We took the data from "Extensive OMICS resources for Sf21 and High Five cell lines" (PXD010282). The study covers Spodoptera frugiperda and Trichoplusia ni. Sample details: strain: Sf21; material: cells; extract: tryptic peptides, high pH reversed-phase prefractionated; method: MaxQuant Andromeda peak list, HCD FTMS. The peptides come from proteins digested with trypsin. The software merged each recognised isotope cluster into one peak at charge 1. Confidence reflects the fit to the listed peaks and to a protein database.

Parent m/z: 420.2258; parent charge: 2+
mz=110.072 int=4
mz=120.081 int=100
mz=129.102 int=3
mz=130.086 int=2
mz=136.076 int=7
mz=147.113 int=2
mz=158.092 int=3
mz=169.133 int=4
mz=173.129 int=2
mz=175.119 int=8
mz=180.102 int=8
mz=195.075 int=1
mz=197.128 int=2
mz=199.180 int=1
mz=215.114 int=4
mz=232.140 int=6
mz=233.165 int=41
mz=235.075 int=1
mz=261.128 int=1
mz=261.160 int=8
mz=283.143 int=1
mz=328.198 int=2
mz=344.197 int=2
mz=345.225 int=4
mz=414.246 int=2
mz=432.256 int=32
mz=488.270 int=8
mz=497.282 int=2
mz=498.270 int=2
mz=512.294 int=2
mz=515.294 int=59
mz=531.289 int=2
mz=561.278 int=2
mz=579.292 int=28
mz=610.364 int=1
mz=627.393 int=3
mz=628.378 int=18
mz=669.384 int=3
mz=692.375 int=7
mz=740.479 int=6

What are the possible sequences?
FLM(+15.99)SLGR
Chance of being right: 0.99
Also possible: none in contention

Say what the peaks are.
175.119: y1, 232.140: y2, 345.225: y3, 432.256: y4, 579.292: y5, 692.375: y6, 261.160: b2, 158.092: y1-NH3, 215.114: y2-NH3, 328.198: y3-NH3, 414.246: y4-H2O, 515.294: y5-CH4SO, 561.278: y5-H2O, 628.378: y6-CH4SO, 344.197: b3-CH4SO, 233.165: a2, 235.075: internal-M(+15.99)S, 261.128: internal-LM(+15.99), 120.081: immonium F

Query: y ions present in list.
y1, y2, y3, y4, y5 and y6.

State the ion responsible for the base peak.
At m/z 120.081 the ion is immonium F, which denotes the immonium ion of phenylalanine.

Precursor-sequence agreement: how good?
The theoretical value, m/z 420.2258, yields a relative error of -0.1 ppm.

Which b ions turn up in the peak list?
b2.